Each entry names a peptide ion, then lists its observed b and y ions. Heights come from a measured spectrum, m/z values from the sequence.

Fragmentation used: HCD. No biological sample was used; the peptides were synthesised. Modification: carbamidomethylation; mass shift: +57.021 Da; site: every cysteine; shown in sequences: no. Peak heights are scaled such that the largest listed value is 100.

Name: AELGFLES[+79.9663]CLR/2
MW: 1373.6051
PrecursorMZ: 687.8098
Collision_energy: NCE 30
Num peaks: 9
175.119 32 y1
201.087 100 b2
314.171 29 b3
518.261 29 b5
631.345 48 b6
857.359 68 y6
1004.427 27 y7
1061.449 79 y8
1174.533 25 y9

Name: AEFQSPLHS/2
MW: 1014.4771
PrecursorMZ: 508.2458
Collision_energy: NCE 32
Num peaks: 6
201.087 76 b2
243.109 52 y2
453.246 75 y4
540.278 100 y5
668.336 30 y6
815.405 57 y7

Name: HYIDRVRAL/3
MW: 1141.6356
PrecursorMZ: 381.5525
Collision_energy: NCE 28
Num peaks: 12
132.102 2 y1
203.139 1 y2
301.130 8 b2
307.708 14 y5^2+
343.174 2 b5^2+
359.240 2 y3
365.222 7 y6^2+
414.214 2 b3
421.764 22 y7^2+
458.309 4 y4
503.296 100 y8^2+
529.241 3 b4

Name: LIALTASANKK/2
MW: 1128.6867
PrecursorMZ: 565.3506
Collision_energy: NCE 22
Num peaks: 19
147.113 7 y1
227.175 49 b2
298.213 41 b3
360.206 2 y7^2+
389.251 2 y3
411.297 15 b4
416.748 6 y8^2+
452.267 86 y9^2+
460.288 3 y4
508.809 16 y10^2+
512.344 7 b5
547.320 15 y5
583.381 6 b6
618.357 25 y6
719.405 56 y7
741.451 2 b8
832.489 25 y8
903.526 100 y9
983.588 2 b10

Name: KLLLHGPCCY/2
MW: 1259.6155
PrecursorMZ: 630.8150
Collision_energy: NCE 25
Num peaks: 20
182.081 10 y1
242.186 16 b2
342.112 56 y2
355.270 22 b3
460.263 16 b8^2+
468.354 33 b4
502.142 9 y3
540.278 100 b9^2+
566.768 2 y9^2+
599.195 28 y4
605.413 90 b5
656.217 85 y5
662.435 22 b6
759.488 4 b7
793.276 60 y6
906.360 32 y7
919.518 30 b8
1019.444 47 y8
1079.549 5 b9
1132.528 28 y9

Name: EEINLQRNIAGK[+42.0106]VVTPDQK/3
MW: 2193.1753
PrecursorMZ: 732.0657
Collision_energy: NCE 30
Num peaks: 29
147.113 11 y1
259.092 44 b2
275.171 29 y2
372.177 5 b3
390.198 7 y3
486.219 5 b4
487.251 100 y4
499.257 9 b8^2+
555.799 6 b9^2+
588.299 52 y5
599.304 2 b5
687.367 64 y6
704.881 6 b12^2+
734.418 10 y13^2+
786.436 52 y7
798.447 20 y14^2+
803.949 2 b14^2+
854.989 16 y15^2+
883.463 2 b7
912.010 32 y16^2+
956.541 6 y8
968.552 20 y17^2+
997.506 18 b8
1013.563 43 y9
1084.600 21 y10
1110.590 11 b9
1181.627 14 b10
1238.649 23 b11
1408.754 2 b12

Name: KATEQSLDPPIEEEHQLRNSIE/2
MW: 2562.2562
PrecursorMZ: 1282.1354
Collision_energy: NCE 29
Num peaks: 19
430.230 2 b4
558.288 2 b5
618.321 3 y5
645.320 2 b6
731.405 3 y6
758.404 7 b7
845.923 11 y14^2+
859.463 2 y7
873.431 100 b8
996.522 4 y8
1051.529 1 b18^2+
1125.565 2 y9
1152.067 1 b20^2+
1180.621 1 b11
1182.569 2 y20^2+
1208.609 4 b21^2+
1218.088 1 y21^2+
1254.607 2 y10
1690.839 4 y14

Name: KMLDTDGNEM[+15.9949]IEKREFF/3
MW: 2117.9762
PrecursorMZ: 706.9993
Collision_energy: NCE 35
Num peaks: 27
166.086 33 y1
260.143 25 b2
313.155 10 y2
363.700 8 y5^2+
373.227 15 b3
484.764 10 y7^2+
488.254 12 b4
502.721 8 b9^2+
558.281 5 y8^2+
589.301 5 b5
598.298 47 y4
622.803 5 y9^2+
704.328 8 b6
708.335 28 y11^2+
726.393 85 y5
761.350 12 b7
765.848 12 y12^2+
816.372 12 y13^2+
855.436 100 y6
873.886 20 y14^2+
875.393 28 b8
930.428 18 y15^2+
968.520 53 y7
995.948 5 y16^2+
1004.435 10 b9
1115.555 10 y8
1244.598 5 y9

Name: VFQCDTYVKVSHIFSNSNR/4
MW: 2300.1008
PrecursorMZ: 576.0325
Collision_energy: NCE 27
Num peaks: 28
175.119 6 y1
247.144 41 b2
375.203 6 b3
376.194 3 y3
419.214 6 y7^2+
487.744 9 y8^2+
488.903 3 b12^3+
490.237 12 y4
517.607 3 y13^3+
531.260 9 y9^2+
575.620 50 b14^3+
577.269 47 y5
580.794 12 y10^2+
589.632 16 y15^3+
642.976 81 y16^3+
644.841 25 y11^2+
685.662 97 y17^3+
694.376 22 y12^2+
724.337 100 y6
732.851 12 b12^2+
734.685 91 y18^3+
775.907 16 y13^2+
826.431 12 y14^2+
837.421 22 y7
883.945 25 y15^2+
963.960 44 y16^2+
974.480 6 y8
1061.512 6 y9